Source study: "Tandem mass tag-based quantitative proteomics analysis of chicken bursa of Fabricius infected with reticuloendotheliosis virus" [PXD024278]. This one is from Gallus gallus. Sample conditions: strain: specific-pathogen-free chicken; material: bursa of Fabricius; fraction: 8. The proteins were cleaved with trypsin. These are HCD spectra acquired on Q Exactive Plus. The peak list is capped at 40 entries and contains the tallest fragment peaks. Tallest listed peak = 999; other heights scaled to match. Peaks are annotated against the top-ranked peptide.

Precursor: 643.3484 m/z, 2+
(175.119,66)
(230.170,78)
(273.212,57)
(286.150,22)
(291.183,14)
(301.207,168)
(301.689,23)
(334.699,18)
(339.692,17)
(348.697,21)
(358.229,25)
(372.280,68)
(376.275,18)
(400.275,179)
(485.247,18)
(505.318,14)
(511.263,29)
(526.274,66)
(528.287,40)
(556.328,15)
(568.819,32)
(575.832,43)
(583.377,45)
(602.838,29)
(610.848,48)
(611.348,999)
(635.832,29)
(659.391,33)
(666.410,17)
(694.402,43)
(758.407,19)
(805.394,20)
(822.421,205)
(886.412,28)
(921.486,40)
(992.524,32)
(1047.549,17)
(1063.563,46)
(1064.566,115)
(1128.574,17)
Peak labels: 175.119 -> y(1) | 528.287 -> y(4) | 886.412 -> y(7) | 301.207 -> b(1) | 400.275 -> b(2) | 758.407 -> b(5) | 286.150 -> y(2)-NH3 | 511.263 -> y(4)-NH3 | 822.421 -> y(7)-CH4SO | 921.486 -> y(8)-CH4SO | 273.212 -> a(1) | 372.280 -> a(2) | 611.348 -> parent-CH4SO++ | 230.170 -> whole tag
Proposed sequence: (tmt)-AVPNM(ox)PQQR (98%)
Modifications: a TMT 6/10/11-plex tag on the N-terminus and oxidation on M5 | Elemental formula: C51[13C]4H93N16[15N]O16S | Error: +0.9 ppm | Backbone bonds with an ion: 4 of 8 | Source protein: Ataxin 2 (ATXN2, A0A8V1A9A2) | Residues: 762-770 | Species: Gallus gallus | Observed mass: 1284.682 Da | Residues the ladder does not order: P3-M5, P6-Q8